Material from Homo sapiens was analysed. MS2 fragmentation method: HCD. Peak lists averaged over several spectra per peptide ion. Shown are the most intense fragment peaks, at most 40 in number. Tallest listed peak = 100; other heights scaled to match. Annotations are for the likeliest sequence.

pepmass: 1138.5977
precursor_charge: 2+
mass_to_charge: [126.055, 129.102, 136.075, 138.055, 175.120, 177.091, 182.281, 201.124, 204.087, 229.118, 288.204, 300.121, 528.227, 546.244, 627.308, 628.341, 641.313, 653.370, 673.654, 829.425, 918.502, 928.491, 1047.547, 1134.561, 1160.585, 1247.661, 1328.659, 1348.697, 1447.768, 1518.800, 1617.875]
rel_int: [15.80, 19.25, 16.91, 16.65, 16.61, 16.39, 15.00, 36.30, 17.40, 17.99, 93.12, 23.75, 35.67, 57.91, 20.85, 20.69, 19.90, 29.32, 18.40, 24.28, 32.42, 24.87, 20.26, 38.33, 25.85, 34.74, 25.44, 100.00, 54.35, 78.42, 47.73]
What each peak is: 175.120: y1 | 288.204: y2 | 653.370: y5 | 918.502: y8 | 1047.547: y9 | 1134.561: y10 | 1247.661: y11 | 1348.697: y12 | 1447.768: y13 | 1518.800: y14 | 1617.875: y15 | 229.118: b2 | 546.244: b5 | 829.425: b8 | 928.491: b9 | 528.227: b5-H2O | 641.313: b6-H2O | 201.124: a2
Candidate: DITDTLVAVTISEGAHHLDLR (prob. 0.99)
Calculated monoisotopic mass: 2275.1808 Da
Protein's organism: Homo sapiens